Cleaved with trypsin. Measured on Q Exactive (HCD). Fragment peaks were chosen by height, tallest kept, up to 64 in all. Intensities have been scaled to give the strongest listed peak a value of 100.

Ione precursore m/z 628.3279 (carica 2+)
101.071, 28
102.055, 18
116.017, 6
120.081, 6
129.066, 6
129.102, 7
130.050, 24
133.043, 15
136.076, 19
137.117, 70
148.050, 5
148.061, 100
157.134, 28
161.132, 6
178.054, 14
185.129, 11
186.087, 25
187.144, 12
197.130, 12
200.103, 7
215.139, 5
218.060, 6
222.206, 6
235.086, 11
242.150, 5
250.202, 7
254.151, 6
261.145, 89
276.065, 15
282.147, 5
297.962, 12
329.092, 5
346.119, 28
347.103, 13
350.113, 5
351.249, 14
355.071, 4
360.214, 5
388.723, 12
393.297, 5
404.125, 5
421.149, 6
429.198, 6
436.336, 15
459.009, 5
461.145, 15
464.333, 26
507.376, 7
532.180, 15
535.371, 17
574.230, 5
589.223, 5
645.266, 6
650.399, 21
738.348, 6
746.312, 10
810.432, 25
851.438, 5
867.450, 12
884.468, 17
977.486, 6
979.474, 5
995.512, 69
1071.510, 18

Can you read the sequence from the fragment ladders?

Precursor m/z 628.3279 at 2+ works out to 1254.641 Da neutral mass.

b ions: N-terminus first, starting mass one proton (1.007):
b? 250.202: +249.195 = a gap (residues unknown)
b? 351.249: +101.047 = T
b? 464.333: +113.084 = L/I
b? 535.371: +71.038 = A
b? 650.399: +115.028 = D
b? 810.432: +160.033 = C(+57.02)
b? 867.450: +57.018 = G
b? 995.512: +128.062 = Q
The whole peptide (MH+ - H2O) lies 242.13 above the last b ion, matching perhaps E + L/I, or K + N (order unknown)

These singly charged ions give only part of the sequence: (249.195 Da)TLADC[+57.0215]GQ(242.13 Da). L stands for leucine or isoleucine, which have the same mass.

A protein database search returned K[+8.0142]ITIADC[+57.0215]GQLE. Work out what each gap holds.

- K[+8.0142]I: calculated 249.193, observed 249.195
- LE: calculated 242.127, observed 242.13
The whole peptide comes to 1254.637 Da, against 1254.641 measured.

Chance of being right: 99%
Assigned peaks:
| m/z | ion |
|---|---|
| 148.061 | y(1) |
| 261.145 | y(2) |
| 995.512 | b(9) |
| 346.119 | int. C[+57.0215]GQ |
| 157.134 | int. IA-CO |
| 101.071 | Imm-Q |
| 464.333 | b(4) |
| 186.087 | int. GQ |
| 810.432 | b(7) |
| 130.050 | y(1)-H2O |
| 650.399 | b(6) |
| 102.055 | Imm-E |
| 535.371 | b(5) |
| 436.336 | a(4) |
| 461.145 | int. DC[+57.0215]GQ |
| 276.065 | int. DC[+57.0215] |
| 133.043 | Imm-C(cam) |
| 351.249 | b(3) |
| 347.103 | int. ADC[+57.0215] |
| 867.450 | b(8) |
| 197.130 | int. IT-H2O |
| 187.144 | int. IT-CO |
| 185.129 | int. IA |
| 250.202 | b(2) |
| 507.376 | a(5) |
| 222.206 | a(2) |
| 218.060 | int. C[+57.0215]G |
| 429.198 | y(4)-NH3 |
| 215.139 | int. IT |
| 404.125 | int. ADC[+57.0215]G |
| 242.150 | int. QL |